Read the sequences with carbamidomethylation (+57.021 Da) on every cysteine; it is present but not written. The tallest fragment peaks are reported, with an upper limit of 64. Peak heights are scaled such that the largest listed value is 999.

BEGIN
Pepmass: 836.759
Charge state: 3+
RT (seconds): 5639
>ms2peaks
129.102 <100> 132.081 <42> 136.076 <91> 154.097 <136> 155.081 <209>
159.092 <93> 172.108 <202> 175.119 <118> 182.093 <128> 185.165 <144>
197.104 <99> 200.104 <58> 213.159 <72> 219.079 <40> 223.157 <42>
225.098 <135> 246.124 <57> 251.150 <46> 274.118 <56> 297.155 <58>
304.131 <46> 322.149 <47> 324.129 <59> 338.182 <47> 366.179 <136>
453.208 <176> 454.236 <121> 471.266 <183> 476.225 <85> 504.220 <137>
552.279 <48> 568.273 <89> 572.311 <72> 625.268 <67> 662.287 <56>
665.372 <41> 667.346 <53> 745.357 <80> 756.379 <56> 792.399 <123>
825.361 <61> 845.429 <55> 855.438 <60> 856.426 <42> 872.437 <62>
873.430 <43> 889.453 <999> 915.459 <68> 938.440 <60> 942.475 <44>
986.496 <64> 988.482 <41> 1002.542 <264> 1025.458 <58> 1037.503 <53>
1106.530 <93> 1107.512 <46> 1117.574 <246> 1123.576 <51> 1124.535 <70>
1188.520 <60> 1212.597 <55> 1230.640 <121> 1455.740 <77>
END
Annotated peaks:
- 175.119: y1 +R
- 471.266: y4 +PAQ
- 572.311: y5 +T
- 792.399: y7 +GY
- 889.453: y8 +P
- 1002.542: y9 +L
- 1117.574: y10 +D
- 1230.640: y11 +L
- 200.104: b2 +QA
- 297.155: b3 +P
- 454.236: y4-NH3
- 872.437: y8-NH3
- 182.093: b2-H2O
- 366.179: b4-H2O
- 504.220: b5-NH3
- 662.287: b7-NH3
- 825.361: b8-NH3
- 938.440: b9-NH3
- 1037.503: b10-NH3
- 1124.535: b11-NH3
- 745.357: b14-NH3++
- 172.108: a2
- 155.081: int(PG)
- 185.165: int(LV-CO)
- 197.104: int(SH-CO)
- 213.159: int(LV)
- 223.157: int(HL-CO)
- 225.098: int(SH)
- 251.150: int(HL)
- 322.149: int(PSH)
- 338.182: int(SHL)
- 453.208: int(SHLD)
- 136.076: immonium Y
Putative IDs:
* QAPSHASYLVSHLDLPGYTPAQR (90%)
Elemental formula: C112H170N32O34 | Calculated mass: 2507.2557 Da | Intensity explained: 70% | Bond coverage: 10 of 22 | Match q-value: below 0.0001 | From protein: Guanosine-5'-triphosphate,3'-diphosphate pyrophosphatase (gppA, B4F1V2) | Location: 372-394

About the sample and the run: Organisms in this study: Candida albicans and Proteus mirabilis HI4320. Recorded for this sample: strain: HI4320; medium: KBM cell culture medium; treatment: none (unconditioned medium); time: 5 h. The protein sample was treated with trypsin for digestion. The mass spectrometer was Q Exactive HF.